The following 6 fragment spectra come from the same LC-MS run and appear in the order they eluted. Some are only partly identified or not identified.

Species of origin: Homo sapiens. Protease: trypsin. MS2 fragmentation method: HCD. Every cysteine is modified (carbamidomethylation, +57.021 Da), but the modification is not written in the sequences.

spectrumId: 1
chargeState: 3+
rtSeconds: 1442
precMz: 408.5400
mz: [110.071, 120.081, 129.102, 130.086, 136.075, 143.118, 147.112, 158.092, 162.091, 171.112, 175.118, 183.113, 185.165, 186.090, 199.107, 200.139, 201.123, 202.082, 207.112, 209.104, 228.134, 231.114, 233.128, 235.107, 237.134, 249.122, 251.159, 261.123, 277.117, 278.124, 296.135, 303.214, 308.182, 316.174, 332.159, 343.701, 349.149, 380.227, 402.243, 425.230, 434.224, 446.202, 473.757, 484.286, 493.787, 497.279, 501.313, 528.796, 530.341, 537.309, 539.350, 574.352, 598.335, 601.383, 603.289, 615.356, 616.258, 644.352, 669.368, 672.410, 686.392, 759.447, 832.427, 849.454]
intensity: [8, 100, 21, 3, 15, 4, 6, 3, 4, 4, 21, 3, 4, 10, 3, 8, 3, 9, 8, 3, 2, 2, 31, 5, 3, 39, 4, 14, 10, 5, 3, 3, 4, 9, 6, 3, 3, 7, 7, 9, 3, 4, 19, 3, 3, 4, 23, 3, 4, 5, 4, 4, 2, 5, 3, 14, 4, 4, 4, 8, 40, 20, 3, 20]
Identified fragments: 175.12 (y1), 303.21 (y2), 501.31 (y4), 251.16 (y4++), 615.36 (y5), 308.18 (y5++), 686.39 (y6), 343.70 (y6++), 849.45 (y7), 425.23 (y7++), 473.76 (y8++), 316.17 (y8+++), 277.12 (b2), 158.09 (y1-NH3), 484.29 (y4-NH3), 598.34 (y5-NH3), 669.37 (y6-NH3), 832.43 (y7-NH3), 249.12 (a2), 171.11 (int. PT-CO), 199.11 (int. PT), 207.11 (int. YA-CO), 233.13 (int. PY-CO), 235.11 (int. YA), 261.12 (int. PY), 332.16 (int. PYA), 349.15 (int. YAN), 446.20 (int. PYAN), 120.08 (immonium F), 136.08 (immonium Y)
First choice: FEPYANPTKR with an M+1 precursor - 0.90
Mods: none

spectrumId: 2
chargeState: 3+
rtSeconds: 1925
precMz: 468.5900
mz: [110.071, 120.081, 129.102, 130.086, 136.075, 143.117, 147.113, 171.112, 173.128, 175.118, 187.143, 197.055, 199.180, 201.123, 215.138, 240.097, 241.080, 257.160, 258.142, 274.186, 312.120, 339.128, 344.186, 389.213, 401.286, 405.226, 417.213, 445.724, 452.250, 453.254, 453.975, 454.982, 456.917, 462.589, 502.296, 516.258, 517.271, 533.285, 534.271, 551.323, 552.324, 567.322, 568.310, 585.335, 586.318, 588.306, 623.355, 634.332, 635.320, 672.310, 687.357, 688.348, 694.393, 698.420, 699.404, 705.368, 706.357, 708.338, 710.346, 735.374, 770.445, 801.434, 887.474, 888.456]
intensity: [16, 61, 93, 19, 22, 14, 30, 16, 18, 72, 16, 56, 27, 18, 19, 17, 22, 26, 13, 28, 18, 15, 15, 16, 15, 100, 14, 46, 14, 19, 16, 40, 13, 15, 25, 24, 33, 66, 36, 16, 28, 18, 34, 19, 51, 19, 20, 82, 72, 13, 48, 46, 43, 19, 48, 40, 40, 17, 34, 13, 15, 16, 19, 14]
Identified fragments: 175.12 (y1), 274.19 (y2), 405.23 (y3), 533.29 (y4), 634.33 (y5), 705.37 (y6), 258.14 (b2), 586.32 (b5), 699.40 (b6), 770.45 (b7), 257.16 (y2-NH3), 516.26 (y4-NH3), 687.36 (y6-H2O), 688.35 (y6-NH3), 344.19 (y6-H2O++), 801.43 (y7-NH3), 887.47 (y8-H2O), 888.46 (y8-NH3), 568.31 (b5-H2O), 462.59 (prec-H2O+++), 173.13 (int. IS-CO), 201.12 (int. IS)
First choice: KQ(+0.98)QISLATQMVR - 0.75; KQQ(+0.98)ISLATQMVR - 0.25

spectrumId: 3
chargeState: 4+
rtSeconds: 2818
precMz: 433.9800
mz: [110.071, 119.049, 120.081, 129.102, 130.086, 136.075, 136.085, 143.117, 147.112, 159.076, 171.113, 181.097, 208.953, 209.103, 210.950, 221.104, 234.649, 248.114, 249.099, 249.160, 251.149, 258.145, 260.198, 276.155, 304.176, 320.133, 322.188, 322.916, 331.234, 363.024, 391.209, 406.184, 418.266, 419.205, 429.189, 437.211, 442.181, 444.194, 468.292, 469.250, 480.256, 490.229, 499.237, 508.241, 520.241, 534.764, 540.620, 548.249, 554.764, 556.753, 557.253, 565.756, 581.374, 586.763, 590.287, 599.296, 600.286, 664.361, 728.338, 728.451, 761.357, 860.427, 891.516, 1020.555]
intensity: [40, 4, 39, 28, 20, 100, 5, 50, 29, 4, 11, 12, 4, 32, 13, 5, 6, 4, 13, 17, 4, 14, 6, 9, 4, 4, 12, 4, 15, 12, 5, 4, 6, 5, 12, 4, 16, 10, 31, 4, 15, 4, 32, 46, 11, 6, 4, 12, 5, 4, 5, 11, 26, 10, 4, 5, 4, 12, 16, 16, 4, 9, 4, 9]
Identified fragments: 147.11 (y1), 260.20 (y2), 331.23 (y3), 468.29 (y4), 234.65 (y4++), 581.37 (y5), 728.45 (y6), 891.52 (y7), 1020.56 (y8), 664.36 (y11++), 540.62 (y13+++), 129.10 (y1-H2O), 130.09 (y1-NH3), 249.16 (a2), 143.12 (int. AV-CO), 171.11 (int. AV), 209.10 (int. HA), 251.15 (int. LH), 322.19 (int. LHA), 437.21 (int. Q(+0.98)HAV), 110.07 (immonium H), 120.08 (immonium F), 136.08 (immonium Y)
First choice: LYQ(+0.98)HAVEYFLHAIK - 0.90; LYQHAVEYFLHAIK with an M+1 precursor - 0.10
Mods: deamidation on Q3
Mass error: -4.3 ppm

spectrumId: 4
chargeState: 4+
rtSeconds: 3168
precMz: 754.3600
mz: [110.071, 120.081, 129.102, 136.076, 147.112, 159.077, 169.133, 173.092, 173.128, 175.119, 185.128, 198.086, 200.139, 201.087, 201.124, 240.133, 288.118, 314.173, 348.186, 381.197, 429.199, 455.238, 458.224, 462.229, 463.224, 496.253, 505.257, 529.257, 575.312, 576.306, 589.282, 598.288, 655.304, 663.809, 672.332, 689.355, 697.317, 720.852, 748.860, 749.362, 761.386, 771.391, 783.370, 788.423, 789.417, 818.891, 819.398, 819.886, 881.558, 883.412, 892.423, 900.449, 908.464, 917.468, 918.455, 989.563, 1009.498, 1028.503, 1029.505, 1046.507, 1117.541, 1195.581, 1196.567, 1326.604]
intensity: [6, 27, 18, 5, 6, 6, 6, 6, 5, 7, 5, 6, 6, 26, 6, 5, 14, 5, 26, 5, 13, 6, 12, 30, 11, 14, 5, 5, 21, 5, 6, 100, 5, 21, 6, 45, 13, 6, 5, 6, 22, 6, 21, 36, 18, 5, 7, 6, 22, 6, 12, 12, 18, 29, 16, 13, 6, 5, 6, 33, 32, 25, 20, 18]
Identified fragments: 147.11 (y1), 348.19 (y4), 462.23 (y5), 575.31 (y6), 689.36 (y7), 788.42 (y8), 917.47 (y9), 1046.51 (y10), 1117.54 (y11), 761.39 (b7), 381.20 (b7++), 908.46 (b8), 1009.50 (b9), 505.26 (b9++), 598.29 (b11++), 1326.60 (b12), 663.81 (b12++), 748.86 (b14++), 892.42 (b17++), 129.10 (y1-H2O), 672.33 (y7-NH3), 771.39 (y8-NH3), 1028.50 (y10-H2O), 496.25 (b9-H2O++), 589.28 (b11-H2O++), 783.37 (b15-H2O++), 818.89 (b16-H2O++), 883.41 (b17-H2O++), 169.13 (a2), 159.08 (int. SA), 173.09 (int. TA), 185.13 (int. LA), 201.09 (int. AE), 288.12 (int. TAD), 314.17 (int. AEL), 429.20 (int. AEEV), 110.07 (immonium H), 120.08 (immonium F), 749.36 (b14++ isotope), 819.40 (b16-H2O++ isotope), 1029.51 (y10-H2O isotope)
First choice: PVAHIDQFTADMLGSAELAEEVNLNGSGK with an M+1 precursor - 0.90
Mods: none

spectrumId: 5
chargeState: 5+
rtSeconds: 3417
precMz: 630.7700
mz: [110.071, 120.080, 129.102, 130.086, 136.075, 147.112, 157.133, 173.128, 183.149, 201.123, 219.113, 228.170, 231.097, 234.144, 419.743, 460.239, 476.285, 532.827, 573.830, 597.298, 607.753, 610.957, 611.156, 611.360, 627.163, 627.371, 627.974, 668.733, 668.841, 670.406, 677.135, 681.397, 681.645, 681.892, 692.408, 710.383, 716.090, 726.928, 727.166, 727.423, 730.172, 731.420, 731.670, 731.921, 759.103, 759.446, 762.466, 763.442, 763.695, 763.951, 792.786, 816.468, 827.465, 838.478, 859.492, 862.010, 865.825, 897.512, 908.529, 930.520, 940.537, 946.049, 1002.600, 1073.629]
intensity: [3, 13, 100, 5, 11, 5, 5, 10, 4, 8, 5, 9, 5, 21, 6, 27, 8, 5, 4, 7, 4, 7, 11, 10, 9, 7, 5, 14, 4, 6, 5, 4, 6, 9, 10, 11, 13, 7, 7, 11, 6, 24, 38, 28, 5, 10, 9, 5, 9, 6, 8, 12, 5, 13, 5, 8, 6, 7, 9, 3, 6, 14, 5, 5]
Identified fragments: 147.11 (y1), 234.14 (y2), 460.24 (y4), 597.30 (y5), 710.38 (y6), 838.48 (y7), 419.74 (y7++), 476.29 (y8++), 532.83 (y9++), 946.05 (y16++), 1002.60 (y17++), 668.73 (y17+++), 692.41 (y18+++), 1073.63 (y19++), 716.09 (y19+++), 759.10 (y20+++), 792.79 (y21+++), 816.47 (y22+++), 610.96 (y27^5), 228.17 (b2), 573.83 (b11++), 129.10 (y1-H2O), 130.09 (y1-NH3), 627.16 (prec-H2O^5), 627.37 (prec-NH3^5), 110.07 (immonium H), 120.08 (immonium F), 611.16 (y27^5 isotope), 611.36 (y27^5 2nd isotope)
First choice: VKSLKFATEAAITILRIDDLIKLHPESK - 0.99
Mods: none
Mass error: -2.8 ppm

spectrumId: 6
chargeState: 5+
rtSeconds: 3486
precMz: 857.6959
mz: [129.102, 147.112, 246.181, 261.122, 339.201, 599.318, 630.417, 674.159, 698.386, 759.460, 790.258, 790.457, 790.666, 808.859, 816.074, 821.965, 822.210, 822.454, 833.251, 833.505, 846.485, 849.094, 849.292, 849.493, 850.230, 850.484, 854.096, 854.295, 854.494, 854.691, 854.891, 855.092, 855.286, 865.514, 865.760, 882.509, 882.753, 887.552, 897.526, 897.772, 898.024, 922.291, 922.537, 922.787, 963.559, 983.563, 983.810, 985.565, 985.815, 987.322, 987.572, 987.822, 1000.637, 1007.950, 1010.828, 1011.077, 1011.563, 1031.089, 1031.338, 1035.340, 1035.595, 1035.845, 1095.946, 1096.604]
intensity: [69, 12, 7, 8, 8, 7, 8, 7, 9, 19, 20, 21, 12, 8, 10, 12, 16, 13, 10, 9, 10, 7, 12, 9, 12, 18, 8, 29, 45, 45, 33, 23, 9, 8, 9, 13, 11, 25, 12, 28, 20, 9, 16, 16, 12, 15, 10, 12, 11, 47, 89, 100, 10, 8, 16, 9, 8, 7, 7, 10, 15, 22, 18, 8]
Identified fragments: 147.11 (y1), 246.18 (y2), 630.42 (y6), 759.46 (y7), 887.55 (y8), 1000.64 (y9), 1007.95 (y27+++), 339.20 (b3), 599.32 (b5), 698.39 (b6), 129.10 (y1-H2O), 854.10 (prec-H2O^5), 854.30 (prec-NH3^5), 854.49 (prec-NH3^5 isotope), 854.69 (prec-NH3^5 2nd isotope), 854.89 (prec-NH3^5 3rd isotope)
First choice: (-17.03)-QVKPYVEEGLHPQIIIRAFRTATQLAVNKIKEIAVTVK - 0.90
Mods: cyclisation to pyroglutamate on the N-terminus
Mass error: -2.1 ppm